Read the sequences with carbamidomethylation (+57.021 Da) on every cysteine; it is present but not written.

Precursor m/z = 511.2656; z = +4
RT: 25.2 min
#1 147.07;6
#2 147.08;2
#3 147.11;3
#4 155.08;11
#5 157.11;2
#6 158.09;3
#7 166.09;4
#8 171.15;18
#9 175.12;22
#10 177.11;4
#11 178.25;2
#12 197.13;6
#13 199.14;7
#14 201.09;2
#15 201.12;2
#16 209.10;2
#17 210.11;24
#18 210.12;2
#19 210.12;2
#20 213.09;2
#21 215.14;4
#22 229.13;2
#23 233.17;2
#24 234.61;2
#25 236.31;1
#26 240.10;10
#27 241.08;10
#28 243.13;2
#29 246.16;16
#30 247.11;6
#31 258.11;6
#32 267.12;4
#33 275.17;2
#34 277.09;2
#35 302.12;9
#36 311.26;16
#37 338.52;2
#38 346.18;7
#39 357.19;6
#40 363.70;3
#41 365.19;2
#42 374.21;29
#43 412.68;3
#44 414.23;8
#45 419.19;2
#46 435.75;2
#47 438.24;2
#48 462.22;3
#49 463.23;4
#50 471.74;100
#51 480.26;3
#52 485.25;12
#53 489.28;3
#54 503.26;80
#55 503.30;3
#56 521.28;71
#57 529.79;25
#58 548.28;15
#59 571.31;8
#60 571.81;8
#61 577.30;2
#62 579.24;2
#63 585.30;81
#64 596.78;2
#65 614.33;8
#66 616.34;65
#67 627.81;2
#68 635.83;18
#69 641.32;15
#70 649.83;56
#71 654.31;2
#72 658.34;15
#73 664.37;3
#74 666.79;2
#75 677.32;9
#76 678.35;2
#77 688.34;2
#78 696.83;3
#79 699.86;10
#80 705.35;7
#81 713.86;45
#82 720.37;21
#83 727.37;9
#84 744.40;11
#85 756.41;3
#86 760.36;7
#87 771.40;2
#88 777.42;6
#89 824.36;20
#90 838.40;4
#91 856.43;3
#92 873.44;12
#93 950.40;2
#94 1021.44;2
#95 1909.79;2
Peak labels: 175.12 -> y1; 246.16 -> y2; 374.21 -> y3; 503.26 -> y4; 616.34 -> y5; 744.40 -> y6; 873.44 -> y7; 414.23 -> b7++; 471.74 -> b8++; 521.28 -> b9++; 585.30 -> b10++; 649.83 -> b11++; 713.86 -> b12++; 157.11 -> y1-H2O; 158.09 -> y1-NH3; 229.13 -> y2-NH3; 357.19 -> y3-NH3; 485.25 -> y4-H2O; 727.37 -> y6-NH3; 363.70 -> y6-H2O++; 463.23 -> b8-NH3++; 641.32 -> b11-NH3++; 705.35 -> b12-NH3++; 197.13 -> int. LT-H2O; 215.14 -> int. LT; 240.10 -> int. QE-H2O; 243.13 -> int. LE; 258.11 -> int. QE
Potential peptides: {"RGLTQRDDVQEQLEQAR": "99%"}
Modifications: none; Elemental formula: C82H140N30O31; Calculated mass: 2041.0301 Da; Explained intensity: 64%; From protein: peptidylprolyl isomerase (H16_A1514, Q0KBH5); Measured neutral mass: 2041.033 Da; Stretches of unproven order: R1-D7

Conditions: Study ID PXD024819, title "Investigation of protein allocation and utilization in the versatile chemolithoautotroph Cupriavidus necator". Species: Cupriavidus necator H16. Bead-beating lysis in urea/TEAB, DTT reduction, chloroacetamide alkylation, Lys-C and trypsin digestion, SPE cleanup; nanoLC C18 (50 cm) 90 min gradient on Q Exactive HF, data-dependent top-8 acquisition, label-free. The protease here was trypsin. Fragment spectra were generated by HCD and measured on Q Exactive HF.